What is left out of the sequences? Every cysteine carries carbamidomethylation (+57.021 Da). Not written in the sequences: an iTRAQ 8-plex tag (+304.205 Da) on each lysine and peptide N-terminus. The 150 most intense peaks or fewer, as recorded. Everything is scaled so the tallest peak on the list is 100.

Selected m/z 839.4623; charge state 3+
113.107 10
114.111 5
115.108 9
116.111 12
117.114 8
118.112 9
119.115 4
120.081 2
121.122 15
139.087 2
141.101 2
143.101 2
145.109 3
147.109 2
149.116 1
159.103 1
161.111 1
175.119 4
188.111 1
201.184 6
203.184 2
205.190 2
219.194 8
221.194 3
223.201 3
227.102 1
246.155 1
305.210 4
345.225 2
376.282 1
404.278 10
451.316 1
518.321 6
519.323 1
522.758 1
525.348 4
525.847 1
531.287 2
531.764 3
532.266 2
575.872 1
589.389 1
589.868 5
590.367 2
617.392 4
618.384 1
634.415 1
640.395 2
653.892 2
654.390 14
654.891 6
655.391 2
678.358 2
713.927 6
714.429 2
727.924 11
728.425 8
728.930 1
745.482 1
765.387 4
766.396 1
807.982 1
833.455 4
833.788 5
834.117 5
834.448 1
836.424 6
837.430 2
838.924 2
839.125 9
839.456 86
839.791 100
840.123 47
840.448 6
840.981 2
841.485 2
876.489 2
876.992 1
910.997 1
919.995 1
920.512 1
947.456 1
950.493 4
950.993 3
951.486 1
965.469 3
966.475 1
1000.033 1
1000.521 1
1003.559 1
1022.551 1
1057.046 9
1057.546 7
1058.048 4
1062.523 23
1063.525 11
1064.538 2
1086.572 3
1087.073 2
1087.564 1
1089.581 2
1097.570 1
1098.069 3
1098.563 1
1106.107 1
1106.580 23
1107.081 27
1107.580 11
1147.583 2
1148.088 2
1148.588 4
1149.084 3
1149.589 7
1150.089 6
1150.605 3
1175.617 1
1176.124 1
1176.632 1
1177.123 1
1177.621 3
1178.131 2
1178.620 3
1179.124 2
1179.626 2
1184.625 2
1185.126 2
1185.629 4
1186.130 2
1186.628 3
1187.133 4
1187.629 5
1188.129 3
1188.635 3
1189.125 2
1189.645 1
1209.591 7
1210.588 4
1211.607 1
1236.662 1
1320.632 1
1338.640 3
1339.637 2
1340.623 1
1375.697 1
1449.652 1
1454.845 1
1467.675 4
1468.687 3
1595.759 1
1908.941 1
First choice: VNVKEEFPEASFGEVAR
Chance of being right: 99%
Other possibilities: -
Modifications: only the fixed ones
Elemental formula: C99[13C]14H178N28[15N]2O34
Mass error: +4.7 ppm
Share of listed intensity explained: 69%
Backbone bonds with an ion: 15 of 16
Organism: Phaeodactylum tricornutum
Precursor neutral mass: 2515.365 Da
Order taken from the database: G13-E14
Peak annotations: 839.79 parent³⁺ isotope | 839.46 parent³⁺ | 840.12 parent³⁺ 2nd isotope | 1062.52 y10 | 121.12 tag reporter | 654.39 b6²⁺ | 116.11 tag reporter | 727.92 b7²⁺ | 1063.53 y10 isotope | 404.28 b1 | 113.11 tag reporter | 1057.05 y16²⁺ | 115.11 tag reporter | 118.11 tag reporter | 728.43 b7²⁺ isotope | 117.11 tag reporter | 1057.55 y16²⁺ isotope | 1209.59 y11 | 836.42 y8 | 654.89 b6²⁺ isotope | 518.32 b2 | 114.11 tag reporter | 833.79 parent-H2O³⁺ isotope | 834.12 parent-H2O³⁺ 2nd isotope | 589.87 b5²⁺ | 765.39 y7 | 175.12 y1 | 1210.59 y11 isotope | 305.21 cleaved tag | 1467.68 y13 | 119.12 tag reporter | 950.49 y14²⁺ | 617.39 b3 | 525.35 b4²⁺ | 833.46 parent-H2O³⁺ | 1058.05 y16²⁺ 2nd isotope | 1338.64 y12 | 950.99 y14²⁺ isotope | 1086.57 b14²⁺ | 531.76 y10²⁺ | 1468.69 y13 isotope | 965.47 y9 | 345.23 y3 | 837.43 y8 isotope | 1339.64 y12 isotope | 876.49 b10²⁺ | 1087.07 b14²⁺ isotope | 532.27 y10²⁺ isotope | 655.39 b6²⁺ 2nd isotope | 590.37 b5²⁺ isotope | 531.29 y5 | 678.36 y6 | 834.45 parent-H2O³⁺ 3rd isotope | 589.39 a3 | 728.93 b7²⁺ 2nd isotope | 1000.03 y15²⁺ | 876.99 b10²⁺ isotope | 1449.65 y13-H2O | 376.28 a1 | 911.00 b11-H2O²⁺ | 525.85 b4²⁺ isotope | 966.48 y9 isotope | 920.00 b11²⁺ | 522.76 y10-H2O²⁺ | 1454.85 b7 | 227.10 int PE | 766.40 y7 isotope | 947.46 y9-H2O | 246.16 y2 | 519.32 b2 isotope | 1320.63 y12-H2O

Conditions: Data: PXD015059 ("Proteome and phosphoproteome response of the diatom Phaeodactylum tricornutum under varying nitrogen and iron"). Sampled organism(s): Phaeodactylum tricornutum. Recorded for this sample: material: cells. Digested with trypsin. MS instrument: LTQ Orbitrap Velos.